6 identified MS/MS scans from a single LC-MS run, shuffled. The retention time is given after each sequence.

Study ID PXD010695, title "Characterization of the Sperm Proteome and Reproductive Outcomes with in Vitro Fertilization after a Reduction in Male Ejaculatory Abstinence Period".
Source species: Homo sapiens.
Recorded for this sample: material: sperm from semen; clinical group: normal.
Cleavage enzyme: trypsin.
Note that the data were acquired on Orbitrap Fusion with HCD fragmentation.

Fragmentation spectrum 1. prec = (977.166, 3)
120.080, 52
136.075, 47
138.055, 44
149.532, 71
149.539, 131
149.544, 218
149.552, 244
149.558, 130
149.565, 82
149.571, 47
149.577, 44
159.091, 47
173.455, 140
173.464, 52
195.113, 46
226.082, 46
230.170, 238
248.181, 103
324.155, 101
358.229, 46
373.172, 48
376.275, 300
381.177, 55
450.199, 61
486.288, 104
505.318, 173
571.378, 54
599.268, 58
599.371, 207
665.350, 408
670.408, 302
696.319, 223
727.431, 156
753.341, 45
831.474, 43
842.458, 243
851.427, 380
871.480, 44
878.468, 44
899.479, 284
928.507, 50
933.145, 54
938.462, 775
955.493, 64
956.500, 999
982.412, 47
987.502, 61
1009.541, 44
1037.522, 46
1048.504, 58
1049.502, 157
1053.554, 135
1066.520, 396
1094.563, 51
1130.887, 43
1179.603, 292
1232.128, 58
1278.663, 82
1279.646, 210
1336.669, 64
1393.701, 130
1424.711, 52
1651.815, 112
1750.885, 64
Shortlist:
  [TMT6plex]-QQLAGN[Deamidated]GGPPEGSLDVLQSWC[Carbamidomethyl]EK[TMT6plex] | almost certain, 99%
Peaks accounted for:
120.080, 52 <?>
136.075, 47 <?>
138.055, 44 <?>
149.532, 71 <?>
149.539, 131 <?>
149.544, 218 <?>
149.552, 244 <?>
149.558, 130 <?>
149.565, 82 <?>
149.571, 47 <?>
149.577, 44 <?>
159.091, 47 <immonium W>
173.455, 140 <?>
173.464, 52 <?>
195.113, 46 <internal PP>
226.082, 46 <?>
230.170, 238 <cleaved tag>
248.181, 103 <?>
324.155, 101 <internal PPE>
358.229, 46 <b1>
373.172, 48 <internal GSLD>
376.275, 300 <y1>
381.177, 55 <internal GPPE>
450.199, 61 <?>
486.288, 104 <b2>
505.318, 173 <y2>
571.378, 54 <a3>
599.268, 58 <internal PEGSLD>
599.371, 207 <b3>
665.350, 408 <y3>
670.408, 302 <b4>
696.319, 223 <?>
727.431, 156 <b5>
753.341, 45 <?>
831.474, 43 <?>
842.458, 243 <b6>
851.427, 380 <y4>
871.480, 44 <a7>
878.468, 44 <?>
899.479, 284 <b7>
928.507, 50 <a8>
933.145, 54 <?>
938.462, 775 <y5>
955.493, 64 <?>
956.500, 999 <b8>
982.412, 47 <?>
987.502, 61 <y15 2+>
1009.541, 44 <?>
1037.522, 46 <?>
1048.504, 58 <y6-H2O>
1049.502, 157 <y6-NH3>
1053.554, 135 <b9>
1066.520, 396 <y6>
1094.563, 51 <?>
1130.887, 43 <?>
1179.603, 292 <y7>
1232.128, 58 <?>
1278.663, 82 <y8>
1279.646, 210 <b11>
1336.669, 64 <b12>
1393.701, 130 <y9>
1424.711, 52 <?>
1651.815, 112 <b15>
1750.885, 64 <b16>
Eluted at 32.2 min

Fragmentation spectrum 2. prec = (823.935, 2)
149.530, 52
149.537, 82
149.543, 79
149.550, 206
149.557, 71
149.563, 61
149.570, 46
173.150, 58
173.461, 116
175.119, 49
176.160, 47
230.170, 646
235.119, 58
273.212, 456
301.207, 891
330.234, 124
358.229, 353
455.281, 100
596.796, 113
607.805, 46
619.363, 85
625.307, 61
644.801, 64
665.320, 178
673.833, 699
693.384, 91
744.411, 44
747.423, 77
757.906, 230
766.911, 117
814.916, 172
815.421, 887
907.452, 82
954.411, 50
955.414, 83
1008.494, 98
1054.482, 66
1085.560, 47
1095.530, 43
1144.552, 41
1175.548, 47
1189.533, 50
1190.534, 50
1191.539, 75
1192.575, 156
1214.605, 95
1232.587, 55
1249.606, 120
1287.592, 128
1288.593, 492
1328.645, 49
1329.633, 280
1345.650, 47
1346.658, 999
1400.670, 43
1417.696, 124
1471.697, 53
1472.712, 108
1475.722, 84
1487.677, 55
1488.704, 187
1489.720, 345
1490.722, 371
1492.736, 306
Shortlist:
  [TMT6plex]-APGPSTC[Carbamidomethyl]QK[TMT6plex]EN | almost certain, 99%
Peaks accounted for:
149.530, 52 <?>
149.537, 82 <?>
149.543, 79 <?>
149.550, 206 <?>
149.557, 71 <?>
149.563, 61 <?>
149.570, 46 <?>
173.150, 58 <?>
173.461, 116 <?>
175.119, 49 <?>
176.160, 47 <?>
230.170, 646 <cleaved tag>
235.119, 58 <?>
273.212, 456 <a1>
301.207, 891 <b1>
330.234, 124 <?>
358.229, 353 <?>
455.281, 100 <b3>
596.796, 113 <y8 2+>
607.805, 46 <?>
619.363, 85 <y3>
625.307, 61 <y9 2+>
644.801, 64 <?>
665.320, 178 <y10-NH3 2+>
673.833, 699 <y10 2+>
693.384, 91 <b9 2+>
744.411, 44 <?>
747.423, 77 <y4>
757.906, 230 <b10 2+>
766.911, 117 <?>
814.916, 172 <?>
815.421, 887 <precursor-NH3 2+>
907.452, 82 <y5>
954.411, 50 <?>
955.414, 83 <?>
1008.494, 98 <y6>
1054.482, 66 <?>
1085.560, 47 <?>
1095.530, 43 <y7>
1144.552, 41 <?>
1175.548, 47 <y8-NH3>
1189.533, 50 <?>
1190.534, 50 <?>
1191.539, 75 <?>
1192.575, 156 <y8>
1214.605, 95 <?>
1232.587, 55 <y9-NH3>
1249.606, 120 <y9>
1287.592, 128 <?>
1288.593, 492 <?>
1328.645, 49 <y10-H2O>
1329.633, 280 <y10-NH3>
1345.650, 47 <?>
1346.658, 999 <y10>
1400.670, 43 <?>
1417.696, 124 <?>
1471.697, 53 <?>
1472.712, 108 <?>
1475.722, 84 <?>
1487.677, 55 <?>
1488.704, 187 <?>
1489.720, 345 <?>
1490.722, 371 <?>
1492.736, 306 <?>
Eluted at 12.2 min

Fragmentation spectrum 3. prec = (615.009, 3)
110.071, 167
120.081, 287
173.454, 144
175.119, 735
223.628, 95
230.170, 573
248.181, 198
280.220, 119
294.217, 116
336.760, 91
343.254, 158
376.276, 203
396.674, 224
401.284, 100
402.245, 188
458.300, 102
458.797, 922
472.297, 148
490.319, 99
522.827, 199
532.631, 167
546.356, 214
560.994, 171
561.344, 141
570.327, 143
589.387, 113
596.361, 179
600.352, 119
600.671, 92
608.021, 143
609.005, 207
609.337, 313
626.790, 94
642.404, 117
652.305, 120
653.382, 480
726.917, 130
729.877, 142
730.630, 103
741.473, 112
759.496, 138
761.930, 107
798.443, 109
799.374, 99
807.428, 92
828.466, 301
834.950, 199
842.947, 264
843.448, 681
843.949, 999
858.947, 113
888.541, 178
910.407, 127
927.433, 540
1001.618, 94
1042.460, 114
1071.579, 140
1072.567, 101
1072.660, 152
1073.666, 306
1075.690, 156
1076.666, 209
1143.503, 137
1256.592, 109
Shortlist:
  [TMT6plex]-K[TMT6plex]LTN[Deamidated]QFNFSER | almost certain, 99%
Peaks accounted for:
110.071, 167 <?>
120.081, 287 <immonium F>
173.454, 144 <?>
175.119, 735 <y1>
223.628, 95 <?>
230.170, 573 <cleaved tag>
248.181, 198 <?>
280.220, 119 <?>
294.217, 116 <b1 2+>
336.760, 91 <?>
343.254, 158 <?>
376.276, 203 <?>
396.674, 224 <?>
401.284, 100 <b3 2+>
402.245, 188 <?>
458.300, 102 <?>
458.797, 922 <b4 2+>
472.297, 148 <?>
490.319, 99 <?>
522.827, 199 <b5 2+>
532.631, 167 <?>
546.356, 214 <?>
560.994, 171 <?>
561.344, 141 <?>
570.327, 143 <?>
589.387, 113 <?>
596.361, 179 <b6 2+>
600.352, 119 <?>
600.671, 92 <?>
608.021, 143 <?>
609.005, 207 <precursor-H2O 3+>
609.337, 313 <precursor-NH3 3+>
626.790, 94 <?>
642.404, 117 <?>
652.305, 120 <y5>
653.382, 480 <b7 2+>
726.917, 130 <b8 2+>
729.877, 142 <?>
730.630, 103 <?>
741.473, 112 <?>
759.496, 138 <?>
761.930, 107 <?>
798.443, 109 <?>
799.374, 99 <y6>
807.428, 92 <?>
828.466, 301 <?>
834.950, 199 <b10 2+>
842.947, 264 <?>
843.448, 681 <?>
843.949, 999 <?>
858.947, 113 <?>
888.541, 178 <?>
910.407, 127 <y7-NH3>
927.433, 540 <y7>
1001.618, 94 <?>
1042.460, 114 <y8>
1071.579, 140 <?>
1072.567, 101 <?>
1072.660, 152 <?>
1073.666, 306 <?>
1075.690, 156 <?>
1076.666, 209 <?>
1143.503, 137 <y9>
1256.592, 109 <y10>
Eluted at 23.3 min

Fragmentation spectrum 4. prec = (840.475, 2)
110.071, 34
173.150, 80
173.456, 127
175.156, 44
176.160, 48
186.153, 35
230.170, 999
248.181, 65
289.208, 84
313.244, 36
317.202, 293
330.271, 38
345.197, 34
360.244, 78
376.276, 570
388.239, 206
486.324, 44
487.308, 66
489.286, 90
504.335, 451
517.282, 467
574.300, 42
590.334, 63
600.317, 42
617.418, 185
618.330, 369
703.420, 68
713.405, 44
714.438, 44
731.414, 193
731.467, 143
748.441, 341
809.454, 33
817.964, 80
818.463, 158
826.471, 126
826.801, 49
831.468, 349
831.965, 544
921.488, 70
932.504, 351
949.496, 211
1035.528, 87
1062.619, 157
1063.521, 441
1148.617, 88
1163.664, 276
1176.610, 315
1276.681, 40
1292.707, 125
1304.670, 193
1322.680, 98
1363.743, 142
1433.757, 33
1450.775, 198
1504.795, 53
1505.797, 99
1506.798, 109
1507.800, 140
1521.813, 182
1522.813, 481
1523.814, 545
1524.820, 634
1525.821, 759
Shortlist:
  [TMT6plex]-SAETLW[Dioxidation]NIQK[TMT6plex] | highly likely, 90%
Peaks accounted for:
110.071, 34 <?>
173.150, 80 <?>
173.456, 127 <?>
175.156, 44 <?>
176.160, 48 <?>
186.153, 35 <?>
230.170, 999 <cleaved tag>
248.181, 65 <?>
289.208, 84 <a1>
313.244, 36 <?>
317.202, 293 <b1>
330.271, 38 <?>
345.197, 34 <?>
360.244, 78 <a2>
376.276, 570 <y1>
388.239, 206 <b2>
486.324, 44 <y2-H2O>
487.308, 66 <y2-NH3>
489.286, 90 <a3>
504.335, 451 <y2>
517.282, 467 <b3>
574.300, 42 <?>
590.334, 63 <a4>
600.317, 42 <b4-H2O>
617.418, 185 <y3>
618.330, 369 <b4>
703.420, 68 <a5>
713.405, 44 <b5-H2O>
714.438, 44 <y4-NH3>
731.414, 193 <b5>
731.467, 143 <y4>
748.441, 341 <?>
809.454, 33 <?>
817.964, 80 <?>
818.463, 158 <?>
826.471, 126 <?>
826.801, 49 <?>
831.468, 349 <precursor-H2O 2+>
831.965, 544 <precursor-NH3 2+>
921.488, 70 <?>
932.504, 351 <y5-NH3>
949.496, 211 <?>
1035.528, 87 <a7>
1062.619, 157 <y6>
1063.521, 441 <b7>
1148.617, 88 <a8>
1163.664, 276 <y7>
1176.610, 315 <b8>
1276.681, 40 <a9>
1292.707, 125 <y8>
1304.670, 193 <b9>
1322.680, 98 <?>
1363.743, 142 <y9>
1433.757, 33 <?>
1450.775, 198 <?>
1504.795, 53 <?>
1505.797, 99 <?>
1506.798, 109 <?>
1507.800, 140 <?>
1521.813, 182 <?>
1522.813, 481 <?>
1523.814, 545 <?>
1524.820, 634 <?>
1525.821, 759 <?>
Eluted at 25.6 min

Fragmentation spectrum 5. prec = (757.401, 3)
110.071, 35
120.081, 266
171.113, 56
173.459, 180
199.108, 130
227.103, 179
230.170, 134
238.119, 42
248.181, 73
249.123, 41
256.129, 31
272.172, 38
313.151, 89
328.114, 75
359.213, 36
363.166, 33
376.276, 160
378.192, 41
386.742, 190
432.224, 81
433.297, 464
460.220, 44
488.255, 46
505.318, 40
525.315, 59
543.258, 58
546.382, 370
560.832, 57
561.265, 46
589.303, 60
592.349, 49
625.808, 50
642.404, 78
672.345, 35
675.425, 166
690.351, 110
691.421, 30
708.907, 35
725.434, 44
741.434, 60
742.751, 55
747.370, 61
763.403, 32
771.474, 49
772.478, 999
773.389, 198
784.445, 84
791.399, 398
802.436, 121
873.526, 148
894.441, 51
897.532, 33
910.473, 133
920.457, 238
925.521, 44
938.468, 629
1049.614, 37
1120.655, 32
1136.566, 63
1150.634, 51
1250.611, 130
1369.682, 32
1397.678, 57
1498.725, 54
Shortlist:
  [TMT6plex]-EETTTFPTGGFTPEIGK[TMT6plex] | almost certain, 99%
Peaks accounted for:
110.071, 35 <?>
120.081, 266 <immonium F>
171.113, 56 <internal IG>
173.459, 180 <?>
199.108, 130 <internal PT>
227.103, 179 <internal PE>
230.170, 134 <cleaved tag>
238.119, 42 <internal PTG-H2O>
248.181, 73 <?>
249.123, 41 <internal TF>
256.129, 31 <internal PTG>
272.172, 38 <?>
313.151, 89 <internal PTGG>
328.114, 75 <?>
359.213, 36 <b1>
363.166, 33 <internal TGGF>
376.276, 160 <y1>
378.192, 41 <?>
386.742, 190 <y5 2+>
432.224, 81 <?>
433.297, 464 <y2>
460.220, 44 <internal PTGGF>
488.255, 46 <b2>
505.318, 40 <?>
525.315, 59 <?>
543.258, 58 <?>
546.382, 370 <y3>
560.832, 57 <?>
561.265, 46 <internal PTGGFT>
589.303, 60 <b3>
592.349, 49 <?>
625.808, 50 <?>
642.404, 78 <?>
672.345, 35 <b4-H2O>
675.425, 166 <y4>
690.351, 110 <b4>
691.421, 30 <?>
708.907, 35 <?>
725.434, 44 <?>
741.434, 60 <?>
742.751, 55 <?>
747.370, 61 <?>
763.403, 32 <a5>
771.474, 49 <?>
772.478, 999 <y5>
773.389, 198 <b5-H2O>
784.445, 84 <?>
791.399, 398 <b5>
802.436, 121 <?>
873.526, 148 <y6>
894.441, 51 <?>
897.532, 33 <?>
910.473, 133 <a6>
920.457, 238 <b6-H2O>
925.521, 44 <?>
938.468, 629 <b6>
1049.614, 37 <?>
1120.655, 32 <?>
1136.566, 63 <b8>
1150.634, 51 <?>
1250.611, 130 <b10>
1369.682, 32 <a11>
1397.678, 57 <b11>
1498.725, 54 <b12>
Eluted at 28.4 min

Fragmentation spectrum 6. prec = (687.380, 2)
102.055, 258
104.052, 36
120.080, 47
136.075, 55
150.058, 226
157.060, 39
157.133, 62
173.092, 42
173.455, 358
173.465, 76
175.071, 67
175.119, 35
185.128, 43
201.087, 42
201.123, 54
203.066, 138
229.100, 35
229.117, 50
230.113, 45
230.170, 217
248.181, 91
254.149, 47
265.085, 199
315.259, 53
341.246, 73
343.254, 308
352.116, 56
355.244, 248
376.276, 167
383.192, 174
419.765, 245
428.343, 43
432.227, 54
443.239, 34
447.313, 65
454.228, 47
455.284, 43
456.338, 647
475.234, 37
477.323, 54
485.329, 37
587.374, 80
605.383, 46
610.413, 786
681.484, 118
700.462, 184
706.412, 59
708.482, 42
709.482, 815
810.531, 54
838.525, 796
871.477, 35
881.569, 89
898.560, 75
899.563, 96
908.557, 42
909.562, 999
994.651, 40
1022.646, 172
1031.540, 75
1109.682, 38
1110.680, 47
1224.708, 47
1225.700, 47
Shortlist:
  [TMT6plex]-ILPGVEALSN[Deamidated]M | almost certain, 99%
Peaks accounted for:
102.055, 258 <immonium E>
104.052, 36 <immonium M>
120.080, 47 <?>
136.075, 55 <?>
150.058, 226 <y1>
157.060, 39 <?>
157.133, 62 <internal AL-CO>
173.092, 42 <internal EA-CO>
173.455, 358 <?>
173.465, 76 <?>
175.071, 67 <internal SN[Deamidated]-CO>
175.119, 35 <?>
185.128, 43 <internal AL>
201.087, 42 <internal EA>
201.123, 54 <internal LS>
203.066, 138 <internal SN[Deamidated]>
229.100, 35 <?>
229.117, 50 <internal VE>
230.113, 45 <?>
230.170, 217 <cleaved tag>
248.181, 91 <?>
254.149, 47 <internal PGV>
265.085, 199 <y2>
315.259, 53 <a1>
341.246, 73 <?>
343.254, 308 <b1>
352.116, 56 <y3>
355.244, 248 <?>
376.276, 167 <?>
383.192, 174 <internal PGVE>
419.765, 245 <?>
428.343, 43 <a2>
432.227, 54 <?>
443.239, 34 <?>
447.313, 65 <?>
454.228, 47 <internal PGVEA>
455.284, 43 <?>
456.338, 647 <b2>
475.234, 37 <?>
477.323, 54 <?>
485.329, 37 <?>
587.374, 80 <?>
605.383, 46 <?>
610.413, 786 <b4>
681.484, 118 <a5>
700.462, 184 <?>
706.412, 59 <?>
708.482, 42 <?>
709.482, 815 <b5>
810.531, 54 <a6>
838.525, 796 <b6>
871.477, 35 <?>
881.569, 89 <a7>
898.560, 75 <?>
899.563, 96 <?>
908.557, 42 <?>
909.562, 999 <b7>
994.651, 40 <a8>
1022.646, 172 <b8>
1031.540, 75 <?>
1109.682, 38 <b9>
1110.680, 47 <b9 iso1>
1224.708, 47 <b10>
1225.700, 47 <?>
Eluted at 36.1 min